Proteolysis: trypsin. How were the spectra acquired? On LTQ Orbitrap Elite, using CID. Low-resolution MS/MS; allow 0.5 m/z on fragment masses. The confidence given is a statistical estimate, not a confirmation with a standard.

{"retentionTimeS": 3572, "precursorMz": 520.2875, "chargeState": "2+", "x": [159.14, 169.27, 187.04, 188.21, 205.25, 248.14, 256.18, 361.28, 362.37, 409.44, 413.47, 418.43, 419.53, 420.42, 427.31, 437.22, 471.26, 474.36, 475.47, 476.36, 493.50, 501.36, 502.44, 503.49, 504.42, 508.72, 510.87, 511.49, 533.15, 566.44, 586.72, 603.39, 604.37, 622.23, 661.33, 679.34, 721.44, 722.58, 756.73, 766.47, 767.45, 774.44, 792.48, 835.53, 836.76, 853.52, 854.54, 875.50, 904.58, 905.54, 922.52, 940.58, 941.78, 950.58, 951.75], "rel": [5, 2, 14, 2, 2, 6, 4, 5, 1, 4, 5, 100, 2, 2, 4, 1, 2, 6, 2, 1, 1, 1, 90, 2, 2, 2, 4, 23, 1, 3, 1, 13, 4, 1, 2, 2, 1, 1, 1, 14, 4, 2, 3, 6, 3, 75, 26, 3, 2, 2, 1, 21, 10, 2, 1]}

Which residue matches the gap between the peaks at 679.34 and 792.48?
Taking the difference yields 113.14, in agreement with leucine or isoleucine (L/I), residue mass 113.08.

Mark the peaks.
248.14: y2 +TK; 361.28: y3 +L; 474.36: y4 +L; 603.39: y5 +E; 766.47: y6 +Y; 853.52: y7 +S; 427.31: y7++; 940.58: y8 +S; 187.04: b2 +VS; 437.22: b4 +SY; 679.34: b6 +EL; 792.48: b7 +L; 835.53: y7-H2O; 418.43: y7-H2O++; 169.27: b2-H2O; 256.18: b3-H2O; 774.44: b7-H2O; 875.50: b8-H2O; 159.14: a2; 511.49: precursor-H2O++; 362.37: y3 iso1; 475.47: y4 iso1; 604.37: y5 iso1; 767.45: y6 iso1; 854.54: y7 iso1

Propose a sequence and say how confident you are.
VSSYELLTK
Chance of being right: 0.99